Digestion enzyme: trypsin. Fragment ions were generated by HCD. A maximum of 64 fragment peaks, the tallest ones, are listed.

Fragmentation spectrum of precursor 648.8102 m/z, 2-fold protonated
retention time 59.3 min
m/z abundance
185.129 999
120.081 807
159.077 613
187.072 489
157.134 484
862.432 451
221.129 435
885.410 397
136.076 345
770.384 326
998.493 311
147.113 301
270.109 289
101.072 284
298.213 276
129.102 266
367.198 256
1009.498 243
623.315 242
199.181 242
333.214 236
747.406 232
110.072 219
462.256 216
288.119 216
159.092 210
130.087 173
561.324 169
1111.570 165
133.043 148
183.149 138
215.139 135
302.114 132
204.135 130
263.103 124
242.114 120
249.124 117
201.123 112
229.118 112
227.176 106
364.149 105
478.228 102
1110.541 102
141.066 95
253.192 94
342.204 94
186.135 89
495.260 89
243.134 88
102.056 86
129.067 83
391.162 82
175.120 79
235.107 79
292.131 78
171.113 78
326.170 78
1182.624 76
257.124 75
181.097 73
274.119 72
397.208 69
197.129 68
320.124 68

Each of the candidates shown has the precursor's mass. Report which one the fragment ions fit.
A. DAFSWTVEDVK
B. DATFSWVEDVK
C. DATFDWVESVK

Select C (DATFDWVESVK).

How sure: very high, 99%
Fragment annotation: imm(F) (120.08), a2+ (159.08), b2+ (187.07), y7+ (862.43), y1+ (147.11), b3-H2O+ (270.11), y1-H2O+ (129.10), y8+ (1009.50), y3+ (333.21), y6+ (747.41), y4+ (462.26), b3+ (288.12), imm(W) (159.09), y1-NH3+ (130.09), y5+ (561.32), int TFD (364.15), y9+ (1110.54), imm(E) (102.06)
Likely also present: IAILDFGAQYGK [z=2] - b2+ (185.13), y2+ (204.14), b3+ (298.21), y3+ (367.20), y4+ (495.26), y6+ (623.32), y7+ (770.38), y8+ (885.41), y9+ (998.49), y11+ (1182.62)